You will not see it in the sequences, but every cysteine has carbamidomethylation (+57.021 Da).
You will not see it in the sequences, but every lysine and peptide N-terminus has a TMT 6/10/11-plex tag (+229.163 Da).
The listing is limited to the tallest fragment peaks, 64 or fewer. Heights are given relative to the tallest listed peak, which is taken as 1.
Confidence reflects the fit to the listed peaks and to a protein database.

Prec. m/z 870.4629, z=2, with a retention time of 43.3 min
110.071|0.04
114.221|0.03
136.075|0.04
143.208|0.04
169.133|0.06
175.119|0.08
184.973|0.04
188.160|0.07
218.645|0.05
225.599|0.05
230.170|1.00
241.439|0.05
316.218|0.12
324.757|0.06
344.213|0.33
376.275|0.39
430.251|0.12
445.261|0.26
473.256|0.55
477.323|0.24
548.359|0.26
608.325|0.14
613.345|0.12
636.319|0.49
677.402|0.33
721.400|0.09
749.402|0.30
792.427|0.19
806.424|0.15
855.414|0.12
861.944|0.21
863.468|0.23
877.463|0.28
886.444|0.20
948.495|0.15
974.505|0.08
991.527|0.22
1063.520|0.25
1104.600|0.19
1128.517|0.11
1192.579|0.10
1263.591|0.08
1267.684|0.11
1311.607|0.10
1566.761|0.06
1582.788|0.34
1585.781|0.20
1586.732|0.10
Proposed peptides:
#1 NEYLQADEATK 0.99
Modifications: only the fixed ones; Chemical formula: C70[13C]8H124N16[15N]2O26; Monoisotopic mass: 1738.9143 Da; Error: -1.8 ppm; Share of listed intensity explained: 74%; Bonds covered: 10 of 10; Protein match: E3 ubiquitin-protein ligase RNF14 (Rnf14, Q9JI90); Residues the ladder does not order: none
Annotation: imm(Y) 136.075 | intact tag 230.170 | a1 316.218 | b1 344.213 | y1 376.275 | a2 445.261 | b2 473.256 | y2 477.323 | y3 548.359 | a3 608.325 | b3 636.319 | y4 677.402 | b4 749.402 | y5 792.427 | precursor-NH3++ 861.944 | y6 863.468 | b5 877.463 | b6 948.495 | y7-NH3 974.505 | y7 991.527 | b7 1063.520 | y8 1104.600 | b8 1192.579 | b9 1263.591 | y9 1267.684

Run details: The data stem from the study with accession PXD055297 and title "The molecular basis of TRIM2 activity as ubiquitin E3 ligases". Species in the dataset: Homo sapiens and Mus musculus. Experimental condition: method: TMT isobaric labelling, high pH reversed-phase fractionation, nanoLC-MS/MS DDA; fraction: fraction 7. Protease: trypsin. Fragmentation = HCD.